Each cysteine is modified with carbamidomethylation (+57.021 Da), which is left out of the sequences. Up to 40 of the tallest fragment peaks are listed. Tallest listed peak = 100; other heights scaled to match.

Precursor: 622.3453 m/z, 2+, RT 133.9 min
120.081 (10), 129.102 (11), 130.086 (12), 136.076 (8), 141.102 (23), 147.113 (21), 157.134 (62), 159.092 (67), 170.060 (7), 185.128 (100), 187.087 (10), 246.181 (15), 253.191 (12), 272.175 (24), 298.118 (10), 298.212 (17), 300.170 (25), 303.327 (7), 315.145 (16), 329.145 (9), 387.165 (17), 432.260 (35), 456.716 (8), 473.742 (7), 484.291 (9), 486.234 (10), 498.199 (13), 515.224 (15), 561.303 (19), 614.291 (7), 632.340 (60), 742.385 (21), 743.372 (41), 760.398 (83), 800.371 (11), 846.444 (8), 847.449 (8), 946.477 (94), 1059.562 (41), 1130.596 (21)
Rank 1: LALWQAEWVK
Match probability: 99%
Chemical formula: C61H90N14O14
Precursor mass error: -0.0 ppm
Intensity explained: 86%
Cleavages seen: 9 of 9
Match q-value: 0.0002
Protein match: Porphobilinogen deaminase (hemC, B9L8M3)
Order not shown by the fragments: none
Assignments:
y(1)+ +K	147.113
y(2)+ +V	246.181
y(3)+ +W	432.260
y(4)+ +E	561.303
y(5)+ +A	632.340
y(6)+ +Q	760.398
y(7)+ +W	946.477
y(7)++	473.742
y(8)+ +L	1059.562
y(9)+ +A	1130.596
b(2)+ +LA	185.128
b(3)+ +L	298.212
b(4)+ +W	484.291
y(1)-H2O+	129.102
y(1)-NH3+	130.086
y(6)-H2O+	742.385
y(6)-NH3+	743.372
a(2)+	157.134
internal-LW-CO	272.175
internal-LW	300.170
internal-WQ	315.145
internal-QAE	329.145
internal-AEW	387.165
internal-AEWV	486.234
internal-WQAE	515.224
immonium W	159.092

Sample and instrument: Taxon: Nautilia sp. PV-1. Digestion: trypsin. The mass spectrometer used for acquisition was Q Exactive HF.